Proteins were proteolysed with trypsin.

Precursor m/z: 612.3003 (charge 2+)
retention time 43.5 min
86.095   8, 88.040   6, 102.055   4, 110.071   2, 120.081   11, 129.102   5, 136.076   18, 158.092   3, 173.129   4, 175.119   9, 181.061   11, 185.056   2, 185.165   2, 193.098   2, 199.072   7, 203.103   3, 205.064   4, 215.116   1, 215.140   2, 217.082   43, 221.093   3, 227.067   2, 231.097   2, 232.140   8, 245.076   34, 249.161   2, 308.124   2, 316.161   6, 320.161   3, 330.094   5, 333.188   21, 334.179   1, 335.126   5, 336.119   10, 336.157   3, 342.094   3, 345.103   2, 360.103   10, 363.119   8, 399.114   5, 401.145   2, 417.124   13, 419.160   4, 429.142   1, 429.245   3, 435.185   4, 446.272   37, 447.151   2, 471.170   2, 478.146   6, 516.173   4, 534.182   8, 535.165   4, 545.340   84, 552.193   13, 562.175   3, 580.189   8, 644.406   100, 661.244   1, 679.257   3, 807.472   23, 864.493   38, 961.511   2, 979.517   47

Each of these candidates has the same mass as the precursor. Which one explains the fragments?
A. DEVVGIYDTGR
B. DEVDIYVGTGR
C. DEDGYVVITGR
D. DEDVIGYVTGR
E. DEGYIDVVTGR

C (DEDGYVVITGR). Tally of matched b and y ions: 5 for A, 5 for B, 14 for C, 7 for D and 5 for E.

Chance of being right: 0.99
Ion assignments: {"644.41": "y6", "545.34": "y5", "979.52": "y9", "217.08": "a2", "864.49": "y8", "446.27": "y4", "245.08": "b2", "807.47": "y7", "333.19": "y3", "136.08": "imm(Y)", "417.12": "b4", "552.19": "a5", "336.12": "int. DGY", "360.10": "b3", "175.12": "y1", "580.19": "b5", "232.14": "y2", "86.10": "imm(L/I)", "316.16": "y3-NH3", "88.04": "a1", "399.11": "b4-H2O", "102.06": "imm(E)", "435.19": "int. DGYV", "320.16": "int. GYV", "562.18": "b5-H2O", "342.09": "b3-H2O", "429.25": "y4-NH3", "221.09": "int. GY", "679.26": "b6", "158.09": "y1-NH3", "227.07": "b2-H2O", "193.10": "int. GY-CO", "961.51": "y9-H2O", "215.14": "int. IT", "661.24": "b6-H2O", "215.12": "y2-NH3"}